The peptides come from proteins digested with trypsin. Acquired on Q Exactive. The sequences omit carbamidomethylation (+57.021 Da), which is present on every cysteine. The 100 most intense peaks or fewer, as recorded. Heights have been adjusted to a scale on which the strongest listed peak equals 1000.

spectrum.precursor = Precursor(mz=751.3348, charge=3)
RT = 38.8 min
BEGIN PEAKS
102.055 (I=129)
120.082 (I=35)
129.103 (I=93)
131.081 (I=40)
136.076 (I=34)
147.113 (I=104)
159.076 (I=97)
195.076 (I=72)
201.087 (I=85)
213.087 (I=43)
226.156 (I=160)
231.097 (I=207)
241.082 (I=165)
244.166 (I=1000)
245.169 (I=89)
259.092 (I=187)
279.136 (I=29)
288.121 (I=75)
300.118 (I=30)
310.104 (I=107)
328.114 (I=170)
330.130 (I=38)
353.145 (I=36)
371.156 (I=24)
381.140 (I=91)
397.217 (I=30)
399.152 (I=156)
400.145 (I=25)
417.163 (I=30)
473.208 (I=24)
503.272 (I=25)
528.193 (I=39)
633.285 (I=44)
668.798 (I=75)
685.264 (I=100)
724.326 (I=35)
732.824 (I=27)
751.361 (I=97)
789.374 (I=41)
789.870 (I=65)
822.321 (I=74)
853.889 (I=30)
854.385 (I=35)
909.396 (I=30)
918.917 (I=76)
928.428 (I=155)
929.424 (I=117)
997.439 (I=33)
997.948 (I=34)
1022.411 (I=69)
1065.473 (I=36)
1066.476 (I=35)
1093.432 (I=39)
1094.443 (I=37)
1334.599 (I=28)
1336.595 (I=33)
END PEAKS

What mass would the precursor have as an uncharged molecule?
Taking the proton mass 1.00728 off the m/z and then multiplying by 3 gives 2250.983 Da.

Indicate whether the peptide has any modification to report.
No, none.

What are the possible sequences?
  EESAEELQAAEHPDEVEDPK	near certain

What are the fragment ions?
y1+ (147.11), y2+ (244.17), y8+ (928.43), y9+ (1065.47), y11++ (633.29), y12+ (1336.60), y12++ (668.80), y13++ (732.82), y14++ (789.37), y15++ (853.89), y18++ (997.44), b2+ (259.09), b4+ (417.16), y1-H2O+ (129.10), y2-H2O+ (226.16), y13-NH3++ (724.33), y16-H2O++ (909.40), b2-H2O+ (241.08), b3-H2O+ (328.11), b4-H2O+ (399.15), b5-H2O+ (528.19), a1+ (102.06), a2+ (231.10), int SA-CO (131.08), int SA (159.08), int AE (201.09), int PD (213.09), int ESA (288.12), int AEE (330.13), int PDEVED (685.26), y2+ isotope (245.17), y14++ isotope (789.87), y15++ isotope (854.39), y8+ isotope (929.42), y18++ isotope (997.95), y9+ isotope (1066.48)